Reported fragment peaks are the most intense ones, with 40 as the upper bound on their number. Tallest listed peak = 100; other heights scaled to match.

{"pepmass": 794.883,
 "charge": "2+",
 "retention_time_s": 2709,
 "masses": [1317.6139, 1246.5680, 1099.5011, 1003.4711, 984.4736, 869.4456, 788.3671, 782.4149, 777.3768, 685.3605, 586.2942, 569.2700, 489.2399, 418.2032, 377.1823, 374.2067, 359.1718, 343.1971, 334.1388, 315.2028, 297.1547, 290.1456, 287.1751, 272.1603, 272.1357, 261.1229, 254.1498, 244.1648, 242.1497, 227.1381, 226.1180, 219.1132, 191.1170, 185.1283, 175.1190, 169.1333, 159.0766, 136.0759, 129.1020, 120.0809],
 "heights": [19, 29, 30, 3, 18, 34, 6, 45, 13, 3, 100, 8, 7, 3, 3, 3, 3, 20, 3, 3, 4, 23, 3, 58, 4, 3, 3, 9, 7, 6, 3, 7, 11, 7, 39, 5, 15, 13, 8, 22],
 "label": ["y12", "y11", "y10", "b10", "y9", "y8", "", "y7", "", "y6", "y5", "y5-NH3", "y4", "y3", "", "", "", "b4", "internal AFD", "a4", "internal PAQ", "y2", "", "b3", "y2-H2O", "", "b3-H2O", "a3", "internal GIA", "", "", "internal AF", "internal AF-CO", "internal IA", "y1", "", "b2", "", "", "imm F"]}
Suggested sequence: TGIAFDDSPVPAQN(deam)R
Posterior probability: 98%
PTMs: deamidation on N14
Elemental formula: C68H105N19O25
Bonds covered: 13 of 14
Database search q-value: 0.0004

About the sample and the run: The origin of the sample is Escherichia coli. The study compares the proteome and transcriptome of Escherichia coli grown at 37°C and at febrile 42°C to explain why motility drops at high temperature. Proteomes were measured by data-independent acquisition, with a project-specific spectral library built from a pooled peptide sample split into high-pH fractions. The sample: run type: fraction series; material: cells; pool: peptides of all growth temperatures (37°C and 42°C); extract: high pH reversed-phase peptide fraction. Digestion enzyme: trypsin. Measured on Q Exactive.